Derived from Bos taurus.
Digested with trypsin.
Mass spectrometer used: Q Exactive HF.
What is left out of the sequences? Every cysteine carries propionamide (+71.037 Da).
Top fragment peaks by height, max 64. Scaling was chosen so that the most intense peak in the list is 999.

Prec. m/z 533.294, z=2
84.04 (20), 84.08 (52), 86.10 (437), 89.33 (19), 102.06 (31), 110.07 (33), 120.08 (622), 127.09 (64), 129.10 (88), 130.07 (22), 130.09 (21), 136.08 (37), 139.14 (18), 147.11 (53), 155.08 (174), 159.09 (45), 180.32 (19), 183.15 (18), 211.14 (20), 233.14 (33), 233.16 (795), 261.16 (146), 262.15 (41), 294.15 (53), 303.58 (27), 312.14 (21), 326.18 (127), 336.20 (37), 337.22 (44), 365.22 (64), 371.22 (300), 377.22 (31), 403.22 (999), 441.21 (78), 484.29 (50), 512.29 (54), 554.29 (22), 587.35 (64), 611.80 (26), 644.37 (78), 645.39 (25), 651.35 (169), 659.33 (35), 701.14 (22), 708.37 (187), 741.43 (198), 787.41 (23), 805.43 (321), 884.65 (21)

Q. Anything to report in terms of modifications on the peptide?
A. Yes, the peptide is modified: oxidation on M8.

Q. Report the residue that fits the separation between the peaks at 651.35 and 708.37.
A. They sit 57.02 apart, and that matches glycine (G) (residue mass 57.02).

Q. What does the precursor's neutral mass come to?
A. 1064.573 Da, i.e. (m/z − 1.00728) × 2.

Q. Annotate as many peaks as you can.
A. y1+ +K 147.11, y2+ +M[+15.9949] 294.15, y3+ +F 441.21, y4+ +L 554.29, y5+ +P 651.35, y5++ 326.18, y6+ +G 708.37, y7+ +P 805.43, y7++ 403.22, b2+ +FL 261.16, b5+ +PGP 512.29, y1-H2O+ 129.10, y1-NH3+ 130.09, y3-CH4SO+ 377.22, y5-CH4SO+ 587.35, y6-CH4SO+ 644.37, y7-CH4SO+ 741.43, y7-CH4SO++ 371.22, a2+ 233.16, a5+ 484.29, int(PG-CO) 127.09, int(PG) 155.08, int(LP-CO) 183.15, int(LP) 211.14, int(LPGP) 365.22, int(PGPLFM[+15.9949]) 659.33, imm K-NH3 84.08, imm L/I 86.10, imm F 120.08

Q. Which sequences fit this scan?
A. FLPGPLFM[+15.9949]K
Reliability: 99%

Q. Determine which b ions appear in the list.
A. b2 and b5.

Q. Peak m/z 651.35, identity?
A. The identity of the m/z 651.35 peak is y5+: the last 5 residues (PLFMK), charge 1+.